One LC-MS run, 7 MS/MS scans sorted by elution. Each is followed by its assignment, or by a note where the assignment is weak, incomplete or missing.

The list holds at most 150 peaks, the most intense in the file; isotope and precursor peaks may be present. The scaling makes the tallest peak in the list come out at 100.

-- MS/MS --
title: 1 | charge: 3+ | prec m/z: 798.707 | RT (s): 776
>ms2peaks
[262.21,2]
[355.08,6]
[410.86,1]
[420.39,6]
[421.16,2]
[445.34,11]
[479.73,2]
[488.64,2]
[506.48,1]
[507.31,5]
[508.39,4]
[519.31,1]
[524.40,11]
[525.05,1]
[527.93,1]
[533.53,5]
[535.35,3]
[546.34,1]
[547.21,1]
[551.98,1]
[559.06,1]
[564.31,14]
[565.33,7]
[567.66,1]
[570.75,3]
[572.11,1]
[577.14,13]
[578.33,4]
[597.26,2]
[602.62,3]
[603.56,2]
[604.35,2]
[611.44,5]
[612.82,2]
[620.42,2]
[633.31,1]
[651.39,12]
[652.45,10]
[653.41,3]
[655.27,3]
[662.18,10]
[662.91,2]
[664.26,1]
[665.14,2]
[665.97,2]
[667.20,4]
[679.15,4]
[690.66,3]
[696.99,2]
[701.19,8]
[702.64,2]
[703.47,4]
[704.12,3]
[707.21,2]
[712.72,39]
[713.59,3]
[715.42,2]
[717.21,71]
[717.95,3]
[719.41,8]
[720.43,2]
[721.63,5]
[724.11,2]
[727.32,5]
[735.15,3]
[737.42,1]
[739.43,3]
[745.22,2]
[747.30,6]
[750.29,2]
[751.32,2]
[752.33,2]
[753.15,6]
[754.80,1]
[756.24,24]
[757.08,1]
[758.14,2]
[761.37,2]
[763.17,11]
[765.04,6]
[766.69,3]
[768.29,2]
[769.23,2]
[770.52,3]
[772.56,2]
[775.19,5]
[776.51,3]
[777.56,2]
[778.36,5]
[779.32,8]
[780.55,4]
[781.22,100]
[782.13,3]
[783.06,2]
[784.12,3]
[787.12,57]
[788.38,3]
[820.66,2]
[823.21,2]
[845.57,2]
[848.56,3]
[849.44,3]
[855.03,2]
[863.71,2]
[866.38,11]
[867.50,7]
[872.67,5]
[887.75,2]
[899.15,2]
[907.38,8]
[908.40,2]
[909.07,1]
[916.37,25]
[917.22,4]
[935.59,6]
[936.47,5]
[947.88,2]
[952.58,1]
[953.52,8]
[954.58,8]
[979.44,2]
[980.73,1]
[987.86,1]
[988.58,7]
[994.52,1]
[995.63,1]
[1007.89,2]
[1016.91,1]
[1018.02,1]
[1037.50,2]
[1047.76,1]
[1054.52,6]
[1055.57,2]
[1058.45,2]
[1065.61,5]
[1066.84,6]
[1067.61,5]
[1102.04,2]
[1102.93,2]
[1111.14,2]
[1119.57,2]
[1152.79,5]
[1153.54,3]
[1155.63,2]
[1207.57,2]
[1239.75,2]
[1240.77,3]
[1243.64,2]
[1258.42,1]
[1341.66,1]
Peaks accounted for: 420.39: y4 | 507.31: y5 | 564.31: y6 | 565.33: y6 isotope | 577.14: b10++ | 651.39: y7 | 662.18: b12-H2O++ | 712.72: b13-H2O++ | 719.41: b5 | 720.43: b5 isotope | 866.38: y9 | 867.50: y9 isotope | 916.37: b17++ | 953.52: y10 | 1054.52: y11 | 1055.57: y11 isotope | 1065.61: b9
Shortlist:
#1 [TMT6plex]-DTSSVTSSASSTTSSQSGSGTSR	90%
Matched intensity: 22%

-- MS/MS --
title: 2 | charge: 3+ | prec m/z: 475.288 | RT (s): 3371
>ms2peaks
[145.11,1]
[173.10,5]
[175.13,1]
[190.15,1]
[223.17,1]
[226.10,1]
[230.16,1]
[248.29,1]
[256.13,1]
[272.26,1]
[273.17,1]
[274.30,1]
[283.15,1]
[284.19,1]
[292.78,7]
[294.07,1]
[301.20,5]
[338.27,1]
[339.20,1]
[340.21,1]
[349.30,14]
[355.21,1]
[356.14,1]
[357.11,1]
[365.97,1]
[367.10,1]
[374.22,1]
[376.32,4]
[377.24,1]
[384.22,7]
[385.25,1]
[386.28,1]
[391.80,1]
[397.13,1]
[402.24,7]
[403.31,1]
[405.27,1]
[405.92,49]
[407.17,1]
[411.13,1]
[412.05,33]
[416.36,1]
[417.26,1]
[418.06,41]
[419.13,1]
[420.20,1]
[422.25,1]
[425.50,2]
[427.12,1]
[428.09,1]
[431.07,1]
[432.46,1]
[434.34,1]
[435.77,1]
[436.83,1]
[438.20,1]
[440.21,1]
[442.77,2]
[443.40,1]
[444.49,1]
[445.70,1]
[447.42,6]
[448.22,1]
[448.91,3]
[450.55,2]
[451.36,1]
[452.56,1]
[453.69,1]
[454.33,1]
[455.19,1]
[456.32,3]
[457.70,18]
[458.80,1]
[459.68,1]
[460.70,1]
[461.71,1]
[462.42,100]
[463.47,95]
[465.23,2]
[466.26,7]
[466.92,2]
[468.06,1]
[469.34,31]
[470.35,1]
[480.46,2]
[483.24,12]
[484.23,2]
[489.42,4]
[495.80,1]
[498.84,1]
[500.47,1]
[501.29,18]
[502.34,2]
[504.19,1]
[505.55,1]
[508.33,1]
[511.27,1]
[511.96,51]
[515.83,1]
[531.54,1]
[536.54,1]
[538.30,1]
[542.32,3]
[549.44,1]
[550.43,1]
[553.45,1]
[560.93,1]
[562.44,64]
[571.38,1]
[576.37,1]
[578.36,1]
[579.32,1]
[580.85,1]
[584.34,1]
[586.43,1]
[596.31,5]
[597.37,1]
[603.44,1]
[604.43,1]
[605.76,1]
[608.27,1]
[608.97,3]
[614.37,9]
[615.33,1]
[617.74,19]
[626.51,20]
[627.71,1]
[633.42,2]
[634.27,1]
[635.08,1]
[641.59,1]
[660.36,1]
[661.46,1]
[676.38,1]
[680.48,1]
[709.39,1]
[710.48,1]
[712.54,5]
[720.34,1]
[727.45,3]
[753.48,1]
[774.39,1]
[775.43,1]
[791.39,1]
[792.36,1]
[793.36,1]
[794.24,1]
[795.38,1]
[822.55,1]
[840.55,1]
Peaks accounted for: 173.10: b2 | 292.78: y3++ | 301.20: b3 | 349.30: y4++ | 376.32: y1 | 377.24: y1 isotope | 384.22: b4-H2O | 385.25: b4-H2O isotope | 402.24: b4 | 403.31: b4 isotope | 405.92: y5++ | 412.05: b8-H2O++ or y9-H2O+++ | 418.06: y9+++ | 447.42: y2 | 448.22: y2 isotope | 462.42: y6++ | 469.34: prec-H2O+++ | 483.24: b5-H2O | 484.23: b5-H2O isotope | 489.42: b9++ | 501.29: b5 | 502.34: b5 isotope | 511.96: y7++ | 562.44: y8++ | 596.31: b6-H2O | 597.37: b6-H2O isotope | 614.37: b6 | 615.33: b6 isotope | 617.74: y9-H2O++ | 626.51: y9++ | 727.45: b7
Shortlist:
#1 GDQTVLILHAK[TMT6plex]	99%
Matched intensity: 70%

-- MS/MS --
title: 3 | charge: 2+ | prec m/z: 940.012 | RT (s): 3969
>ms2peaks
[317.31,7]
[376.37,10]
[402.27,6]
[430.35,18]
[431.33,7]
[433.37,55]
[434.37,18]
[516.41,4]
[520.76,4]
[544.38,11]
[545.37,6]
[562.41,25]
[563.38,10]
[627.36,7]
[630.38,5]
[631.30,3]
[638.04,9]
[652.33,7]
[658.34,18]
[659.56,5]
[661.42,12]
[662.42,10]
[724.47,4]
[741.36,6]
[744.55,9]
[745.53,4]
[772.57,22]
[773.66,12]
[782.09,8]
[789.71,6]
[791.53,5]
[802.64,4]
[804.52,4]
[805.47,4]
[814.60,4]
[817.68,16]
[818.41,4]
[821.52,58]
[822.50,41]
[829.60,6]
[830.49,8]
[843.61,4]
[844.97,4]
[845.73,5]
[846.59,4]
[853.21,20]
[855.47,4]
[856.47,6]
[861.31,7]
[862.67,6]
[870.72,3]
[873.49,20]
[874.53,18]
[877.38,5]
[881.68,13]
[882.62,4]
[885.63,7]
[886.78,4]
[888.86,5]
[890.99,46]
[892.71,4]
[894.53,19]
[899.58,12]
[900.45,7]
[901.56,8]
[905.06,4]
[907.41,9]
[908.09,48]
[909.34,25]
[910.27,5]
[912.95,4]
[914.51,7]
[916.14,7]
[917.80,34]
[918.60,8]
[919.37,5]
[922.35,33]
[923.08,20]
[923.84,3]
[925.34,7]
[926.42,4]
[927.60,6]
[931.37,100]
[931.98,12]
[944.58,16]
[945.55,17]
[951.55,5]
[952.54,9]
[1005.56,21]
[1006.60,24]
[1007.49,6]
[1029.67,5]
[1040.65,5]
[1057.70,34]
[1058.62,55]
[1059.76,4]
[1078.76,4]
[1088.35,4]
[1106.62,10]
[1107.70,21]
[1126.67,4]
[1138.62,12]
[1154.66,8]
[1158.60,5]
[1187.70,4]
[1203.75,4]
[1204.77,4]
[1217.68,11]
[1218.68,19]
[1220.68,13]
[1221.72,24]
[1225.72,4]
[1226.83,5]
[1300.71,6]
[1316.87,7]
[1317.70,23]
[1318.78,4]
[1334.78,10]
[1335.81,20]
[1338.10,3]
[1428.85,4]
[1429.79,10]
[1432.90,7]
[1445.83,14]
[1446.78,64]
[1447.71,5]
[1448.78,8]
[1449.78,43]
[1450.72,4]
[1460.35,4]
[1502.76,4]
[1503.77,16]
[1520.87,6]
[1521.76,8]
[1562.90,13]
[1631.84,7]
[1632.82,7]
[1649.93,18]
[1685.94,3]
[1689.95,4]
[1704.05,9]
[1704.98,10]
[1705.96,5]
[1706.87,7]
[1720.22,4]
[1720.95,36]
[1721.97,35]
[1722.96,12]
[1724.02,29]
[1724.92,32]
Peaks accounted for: 317.31: b1 | 376.37: y1 | 402.27: a2 | 430.35: b2 | 431.33: b2 isotope | 433.37: y2 | 434.37: y2 isotope | 516.41: a3 | 544.38: b3 | 562.41: y3 | 563.38: y3 isotope | 630.38: a4 | 658.34: b4 | 661.42: y4 | 744.55: a5 | 772.57: b5 | 773.66: b5 isotope | 804.52: y5-NH3 | 821.52: y5 | 855.47: b6-H2O | 856.47: b6-NH3 | 873.49: b6 | 927.60: b7-NH3 | 931.37: prec-NH3++ | 944.58: b7 | 1005.56: y7 | 1029.67: a8 | 1040.65: b8-NH3 | 1057.70: b8 | 1106.62: y8 | 1203.75: y9-NH3 | 1217.68: b9 | 1220.68: y9 | 1317.70: y10-NH3 | 1318.78: y10-NH3 isotope | 1334.78: y10 | 1428.85: b11-NH3 | 1445.83: b11 | 1448.78: y11 | 1502.76: b12
Shortlist:
#1 [TMT6plex]-SINNNTAIC[Carbamidomethyl]VEGK[TMT6plex] via the M+1 peak	70%
#2 [TMT6plex]-SINNN[Deamidated]TAIC[Carbamidomethyl]VEGK[TMT6plex]	20%
A deamidated peptide is hard to tell from a heavier isotope of the unmodified one.

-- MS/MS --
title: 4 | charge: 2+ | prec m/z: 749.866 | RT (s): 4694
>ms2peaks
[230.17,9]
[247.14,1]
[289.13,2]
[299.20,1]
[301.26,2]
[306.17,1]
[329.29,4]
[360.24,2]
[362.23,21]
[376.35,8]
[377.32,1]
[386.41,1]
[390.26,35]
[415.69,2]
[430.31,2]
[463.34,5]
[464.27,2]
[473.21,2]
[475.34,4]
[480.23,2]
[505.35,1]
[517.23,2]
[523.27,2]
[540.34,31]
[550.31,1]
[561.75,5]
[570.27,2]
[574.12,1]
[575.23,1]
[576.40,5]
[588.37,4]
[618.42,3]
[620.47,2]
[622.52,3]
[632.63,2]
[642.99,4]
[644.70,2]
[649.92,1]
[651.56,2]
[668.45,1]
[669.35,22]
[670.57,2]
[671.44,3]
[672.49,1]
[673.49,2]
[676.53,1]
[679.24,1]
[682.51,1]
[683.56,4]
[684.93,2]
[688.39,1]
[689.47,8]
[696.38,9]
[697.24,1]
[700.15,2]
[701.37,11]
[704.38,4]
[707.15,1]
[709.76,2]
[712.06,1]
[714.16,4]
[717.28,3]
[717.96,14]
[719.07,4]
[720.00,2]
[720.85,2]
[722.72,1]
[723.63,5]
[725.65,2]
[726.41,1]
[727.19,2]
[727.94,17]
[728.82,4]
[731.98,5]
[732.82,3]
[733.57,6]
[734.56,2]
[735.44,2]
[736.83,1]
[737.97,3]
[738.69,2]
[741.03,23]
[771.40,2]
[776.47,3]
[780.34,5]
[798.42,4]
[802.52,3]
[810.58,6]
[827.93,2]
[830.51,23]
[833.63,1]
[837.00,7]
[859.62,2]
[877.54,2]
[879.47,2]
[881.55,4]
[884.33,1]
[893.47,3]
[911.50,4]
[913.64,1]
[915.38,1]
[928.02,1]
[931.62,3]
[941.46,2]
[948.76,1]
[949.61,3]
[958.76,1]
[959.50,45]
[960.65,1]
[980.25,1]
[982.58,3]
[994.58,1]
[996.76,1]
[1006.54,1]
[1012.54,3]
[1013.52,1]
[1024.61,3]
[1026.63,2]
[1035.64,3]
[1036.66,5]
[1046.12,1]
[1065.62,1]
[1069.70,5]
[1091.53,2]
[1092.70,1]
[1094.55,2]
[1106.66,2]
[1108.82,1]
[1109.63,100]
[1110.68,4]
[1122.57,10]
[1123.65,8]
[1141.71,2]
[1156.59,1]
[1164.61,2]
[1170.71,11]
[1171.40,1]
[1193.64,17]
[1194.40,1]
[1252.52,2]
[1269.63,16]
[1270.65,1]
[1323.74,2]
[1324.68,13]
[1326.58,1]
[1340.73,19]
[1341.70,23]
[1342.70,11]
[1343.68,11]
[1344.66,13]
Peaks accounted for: 289.13: y2-NH3 | 360.24: y3-NH3 | 362.23: a1 | 390.26: b1 | 523.27: y4-NH3 | 540.34: y4 | 570.27: b3-H2O | 588.37: b3 | 669.35: y5 | 673.49: a4 | 683.56: b4-H2O | 701.37: b4 | 741.03: prec-H2O++ | 780.34: y6-H2O | 798.42: y6 | 802.52: a5 | 830.51: b5 | 893.47: y7-H2O | 911.50: y7 | 959.50: b6 | 960.65: b6 isotope | 1012.54: y8 | 1013.52: y8 isotope | 1091.53: y9-H2O | 1092.70: y9-H2O isotope | 1109.63: y9 | 1110.68: y9 isotope | 1122.57: b7 | 1123.65: b7 isotope | 1193.64: b8 | 1324.68: b9
Shortlist:
#1 [TMT6plex]-C[Carbamidomethyl]PTLEQ[Deamidated]YAMR	99%
Matched intensity: 50%

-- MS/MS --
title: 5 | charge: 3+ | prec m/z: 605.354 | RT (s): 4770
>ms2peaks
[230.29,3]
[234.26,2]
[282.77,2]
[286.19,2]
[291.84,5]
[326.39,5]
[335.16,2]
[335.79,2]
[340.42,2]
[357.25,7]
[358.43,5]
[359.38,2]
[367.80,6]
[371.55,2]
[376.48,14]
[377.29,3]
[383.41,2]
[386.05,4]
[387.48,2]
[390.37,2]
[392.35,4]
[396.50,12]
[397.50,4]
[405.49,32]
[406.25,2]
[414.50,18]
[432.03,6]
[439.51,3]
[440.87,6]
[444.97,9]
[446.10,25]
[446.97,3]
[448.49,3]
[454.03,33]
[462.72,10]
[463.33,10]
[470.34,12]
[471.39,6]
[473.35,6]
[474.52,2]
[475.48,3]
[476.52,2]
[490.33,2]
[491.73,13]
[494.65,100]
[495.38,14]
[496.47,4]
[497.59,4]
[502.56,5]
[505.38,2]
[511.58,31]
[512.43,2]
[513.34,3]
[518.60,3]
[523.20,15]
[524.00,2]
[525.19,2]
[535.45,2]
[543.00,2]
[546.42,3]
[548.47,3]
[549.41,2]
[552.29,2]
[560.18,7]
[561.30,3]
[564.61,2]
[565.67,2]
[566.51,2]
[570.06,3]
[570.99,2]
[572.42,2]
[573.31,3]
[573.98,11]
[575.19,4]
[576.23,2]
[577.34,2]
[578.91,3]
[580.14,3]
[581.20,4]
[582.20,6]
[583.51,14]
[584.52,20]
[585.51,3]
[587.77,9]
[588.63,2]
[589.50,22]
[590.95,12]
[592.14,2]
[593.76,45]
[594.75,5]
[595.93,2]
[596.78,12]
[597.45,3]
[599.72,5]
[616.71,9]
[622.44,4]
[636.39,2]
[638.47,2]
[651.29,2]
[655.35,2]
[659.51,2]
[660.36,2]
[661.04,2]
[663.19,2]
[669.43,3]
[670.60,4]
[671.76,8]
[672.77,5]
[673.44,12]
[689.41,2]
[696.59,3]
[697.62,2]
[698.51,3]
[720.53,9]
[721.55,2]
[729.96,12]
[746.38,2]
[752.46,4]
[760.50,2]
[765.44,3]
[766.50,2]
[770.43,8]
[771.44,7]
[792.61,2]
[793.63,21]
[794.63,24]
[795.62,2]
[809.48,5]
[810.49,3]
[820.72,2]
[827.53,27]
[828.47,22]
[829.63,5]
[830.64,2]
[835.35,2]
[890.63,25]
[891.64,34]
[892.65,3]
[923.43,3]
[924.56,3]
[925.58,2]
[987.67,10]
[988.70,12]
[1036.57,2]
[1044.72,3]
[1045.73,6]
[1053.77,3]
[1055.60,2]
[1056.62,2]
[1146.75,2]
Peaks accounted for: 357.25: y3 | 405.49: b6-H2O++ | 414.50: b6++ | 446.10: y8++ | 454.03: b7-H2O++ | 462.72: b7++ | 470.34: y4 | 494.65: y9++ | 495.38: b2 | 496.47: b2 isotope | 511.58: b8++ | 523.20: y10++ | 583.51: y5 | 616.71: b10++ or y12++ | 669.43: b4 | 696.59: y6 | 752.46: b5-H2O | 770.43: b5 | 793.63: y7 | 809.48: b6-H2O | 827.53: b6 | 890.63: y8 | 987.67: y9 | 1044.72: y10
Shortlist:
#1 [TMT6plex]-QHSSTGPPPLLLAPR[Methyl]	85%
Matched intensity: 40%

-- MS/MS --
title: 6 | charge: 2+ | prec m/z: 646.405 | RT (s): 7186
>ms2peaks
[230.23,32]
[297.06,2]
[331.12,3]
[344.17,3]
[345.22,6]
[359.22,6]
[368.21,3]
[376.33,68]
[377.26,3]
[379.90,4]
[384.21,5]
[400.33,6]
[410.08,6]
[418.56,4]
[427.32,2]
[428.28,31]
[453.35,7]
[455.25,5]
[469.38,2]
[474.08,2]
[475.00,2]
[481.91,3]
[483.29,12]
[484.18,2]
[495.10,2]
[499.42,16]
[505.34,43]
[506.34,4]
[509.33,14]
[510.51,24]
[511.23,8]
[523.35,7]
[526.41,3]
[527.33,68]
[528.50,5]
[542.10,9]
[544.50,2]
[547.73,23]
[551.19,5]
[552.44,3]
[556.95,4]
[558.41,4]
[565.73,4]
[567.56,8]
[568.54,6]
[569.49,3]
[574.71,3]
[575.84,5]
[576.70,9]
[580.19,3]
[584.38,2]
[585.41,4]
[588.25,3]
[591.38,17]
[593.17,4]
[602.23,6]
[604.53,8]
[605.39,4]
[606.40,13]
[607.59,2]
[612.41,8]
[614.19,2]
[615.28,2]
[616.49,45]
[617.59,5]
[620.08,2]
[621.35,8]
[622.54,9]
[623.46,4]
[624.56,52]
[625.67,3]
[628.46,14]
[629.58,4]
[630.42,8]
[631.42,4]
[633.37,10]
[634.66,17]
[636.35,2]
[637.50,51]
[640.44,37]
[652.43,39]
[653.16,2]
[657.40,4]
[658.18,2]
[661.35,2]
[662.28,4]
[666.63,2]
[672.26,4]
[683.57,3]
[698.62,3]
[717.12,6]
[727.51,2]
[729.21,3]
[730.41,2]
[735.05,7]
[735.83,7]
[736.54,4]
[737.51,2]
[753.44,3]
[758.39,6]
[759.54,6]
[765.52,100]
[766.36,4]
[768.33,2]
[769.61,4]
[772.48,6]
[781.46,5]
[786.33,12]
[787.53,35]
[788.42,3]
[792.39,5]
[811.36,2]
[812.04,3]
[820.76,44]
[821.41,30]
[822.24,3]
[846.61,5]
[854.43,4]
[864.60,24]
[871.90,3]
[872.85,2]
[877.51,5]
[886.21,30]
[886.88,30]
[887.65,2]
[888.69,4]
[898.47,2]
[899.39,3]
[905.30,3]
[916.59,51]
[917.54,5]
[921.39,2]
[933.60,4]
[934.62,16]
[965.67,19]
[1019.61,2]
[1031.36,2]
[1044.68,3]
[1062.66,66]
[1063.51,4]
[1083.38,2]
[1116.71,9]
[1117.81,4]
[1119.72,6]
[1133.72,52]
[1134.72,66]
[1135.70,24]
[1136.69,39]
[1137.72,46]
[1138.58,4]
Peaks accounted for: 376.33: y1 | 377.26: y1 isotope | 400.33: a2 | 428.28: b2 | 483.29: y6++ | 499.42: a3 | 505.34: y2 | 506.34: y2 isotope | 509.33: b3-H2O | 527.33: b3 | 528.50: b3 isotope | 622.54: b4-H2O | 623.46: b4-H2O isotope | 637.50: prec-H2O++ | 640.44: b4 | 652.43: y3 | 765.52: y4 | 766.36: y4 isotope | 769.61: b5-H2O | 787.53: b5 | 788.42: b5 isotope | 846.61: y5-H2O | 864.60: y5 | 916.59: b6 | 917.54: b6 isotope | 965.67: y6
Shortlist:
#1 [TMT6plex]-PTVLFEK[TMT6plex]	99%
Matched intensity: 37%

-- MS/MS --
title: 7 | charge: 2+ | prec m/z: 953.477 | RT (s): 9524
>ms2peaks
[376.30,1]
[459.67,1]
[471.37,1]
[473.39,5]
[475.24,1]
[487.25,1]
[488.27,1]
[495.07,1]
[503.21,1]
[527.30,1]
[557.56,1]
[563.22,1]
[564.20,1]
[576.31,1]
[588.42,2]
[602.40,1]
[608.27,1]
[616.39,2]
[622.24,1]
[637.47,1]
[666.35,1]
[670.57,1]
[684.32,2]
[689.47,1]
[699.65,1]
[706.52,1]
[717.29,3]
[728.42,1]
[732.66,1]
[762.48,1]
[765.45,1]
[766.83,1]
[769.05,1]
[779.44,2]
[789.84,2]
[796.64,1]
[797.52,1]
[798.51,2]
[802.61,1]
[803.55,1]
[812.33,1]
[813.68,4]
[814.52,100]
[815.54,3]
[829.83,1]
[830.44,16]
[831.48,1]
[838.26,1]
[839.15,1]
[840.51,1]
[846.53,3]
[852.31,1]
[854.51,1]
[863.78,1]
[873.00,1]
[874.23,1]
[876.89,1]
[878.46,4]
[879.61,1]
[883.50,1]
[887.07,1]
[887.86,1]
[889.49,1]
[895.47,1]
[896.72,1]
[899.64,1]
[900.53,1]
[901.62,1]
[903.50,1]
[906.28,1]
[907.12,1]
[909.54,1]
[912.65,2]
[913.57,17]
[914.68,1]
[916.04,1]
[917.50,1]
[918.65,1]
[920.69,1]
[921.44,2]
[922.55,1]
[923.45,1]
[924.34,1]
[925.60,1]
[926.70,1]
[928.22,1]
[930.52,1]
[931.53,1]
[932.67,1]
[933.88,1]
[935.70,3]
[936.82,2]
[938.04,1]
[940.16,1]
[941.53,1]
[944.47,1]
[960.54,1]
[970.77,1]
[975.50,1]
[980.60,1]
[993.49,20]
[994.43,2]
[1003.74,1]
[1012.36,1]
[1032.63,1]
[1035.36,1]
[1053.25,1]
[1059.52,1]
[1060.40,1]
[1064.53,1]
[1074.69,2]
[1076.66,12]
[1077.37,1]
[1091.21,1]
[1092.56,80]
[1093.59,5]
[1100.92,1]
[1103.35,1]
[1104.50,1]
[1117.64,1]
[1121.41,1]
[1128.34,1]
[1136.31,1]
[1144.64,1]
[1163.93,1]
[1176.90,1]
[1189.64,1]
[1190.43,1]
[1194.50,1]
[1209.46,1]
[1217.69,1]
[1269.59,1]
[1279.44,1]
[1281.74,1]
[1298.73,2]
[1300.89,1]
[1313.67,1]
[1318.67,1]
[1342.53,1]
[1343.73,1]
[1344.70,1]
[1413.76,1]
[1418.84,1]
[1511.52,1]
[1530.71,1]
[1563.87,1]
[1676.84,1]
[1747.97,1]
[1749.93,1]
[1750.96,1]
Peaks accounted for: none made
Shortlist: unidentified

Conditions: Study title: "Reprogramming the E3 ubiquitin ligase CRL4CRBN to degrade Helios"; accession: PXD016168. Sample species: Homo sapiens. Recorded for this sample: run type: fraction series; strain: Jurkat; material: cells; health: T-cell acute lymphoblastic leukemia cell line; time: 4 hours; tmt channels: vehicle (DMSO) x3, ALV1 1 µM, ALV2 1 µM; fraction: 22. Digestion of the proteins employed trypsin. Fragment spectra were generated by CID and measured on Orbitrap Fusion Lumos. Fragment m/z values are accurate only to about 0.5.